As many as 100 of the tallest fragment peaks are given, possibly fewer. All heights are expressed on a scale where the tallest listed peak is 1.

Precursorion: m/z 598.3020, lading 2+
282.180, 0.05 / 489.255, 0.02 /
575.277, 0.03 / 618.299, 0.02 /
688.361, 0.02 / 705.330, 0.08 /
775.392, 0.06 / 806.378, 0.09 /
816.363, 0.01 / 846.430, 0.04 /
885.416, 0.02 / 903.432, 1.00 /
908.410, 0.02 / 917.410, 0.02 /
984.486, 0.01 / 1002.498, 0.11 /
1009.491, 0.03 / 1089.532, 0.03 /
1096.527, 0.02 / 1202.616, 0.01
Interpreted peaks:
- 575.28: y5
- 688.36: y6
- 775.39: y7
- 846.43: y8
- 1009.49: y9
- 1096.53: y10
Possible peptides:
* VSYASLADVDR: fairly high, 90%
Modifications: none
Precursor error: +1.2 ppm
Intensity explained: 12%
Source protein: Mitochondrial 10-formyltetrahydrofolate dehydrogenase (Aldh1l2, Q8K009)
Location: 474-484
Species: Mus musculus

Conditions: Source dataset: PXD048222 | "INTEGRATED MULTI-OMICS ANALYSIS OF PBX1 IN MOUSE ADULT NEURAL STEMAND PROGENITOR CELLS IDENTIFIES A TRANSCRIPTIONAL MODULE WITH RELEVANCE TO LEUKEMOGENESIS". The sample under study is from Mus musculus. For digestion, trypsin was used. Data were collected on timsTOF Pro 2. The peak lists were processed by MaxQuant, which moves fragments of known charge to their 1+ m/z.